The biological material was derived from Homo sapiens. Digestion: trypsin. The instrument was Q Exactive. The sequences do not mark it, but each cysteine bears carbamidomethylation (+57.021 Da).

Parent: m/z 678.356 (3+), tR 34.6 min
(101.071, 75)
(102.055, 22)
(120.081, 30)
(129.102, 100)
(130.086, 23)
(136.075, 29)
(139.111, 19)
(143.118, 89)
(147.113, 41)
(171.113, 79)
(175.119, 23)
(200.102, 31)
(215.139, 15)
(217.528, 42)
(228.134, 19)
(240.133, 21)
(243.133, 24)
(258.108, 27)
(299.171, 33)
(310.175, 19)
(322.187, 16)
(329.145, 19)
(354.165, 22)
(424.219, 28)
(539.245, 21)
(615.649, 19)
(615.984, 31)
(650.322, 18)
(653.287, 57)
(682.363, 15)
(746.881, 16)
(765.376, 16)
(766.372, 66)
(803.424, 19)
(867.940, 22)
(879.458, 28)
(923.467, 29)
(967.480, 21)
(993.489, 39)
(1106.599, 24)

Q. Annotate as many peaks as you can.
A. {"y1 +K": 147.11, "y2 +Y": 310.18, "y3 +N": 424.22, "y4 +N(deam)": 539.25, "y5 +N": 653.29, "y6 +L": 766.37, "y7 +I": 879.46, "y8 +N": 993.49, "y11(2+) +EKL": 682.36, "y12(2+) +E": 746.88, "y13(2+) +L": 803.42, "y14(2+) +E": 867.94, "b2 +VA": 171.11, "b3 +Q": 299.17, "y1-H2O": 129.10, "y1-NH3": 130.09, "y15-NH3(2+)": 923.47, "a2": 143.12, "internal AQ": 200.10, "internal EL-CO": 215.14, "internal LN": 228.13, "internal EL": 243.13, "internal QE": 258.11, "internal AQE": 329.15, "imm. Q": 101.07, "imm. E": 102.06, "imm. Y": 136.08}

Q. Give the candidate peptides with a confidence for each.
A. VAQELEEKLNILNN(deam)NYK
Confidence: very likely
Alternatives: VAQELEEKLNILNNN(deam)YK [long shot]

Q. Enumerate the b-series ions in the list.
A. b2 and b3.

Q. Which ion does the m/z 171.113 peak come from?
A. m/z 171.113 is b2: the first 2 residues (VA), charge 1+.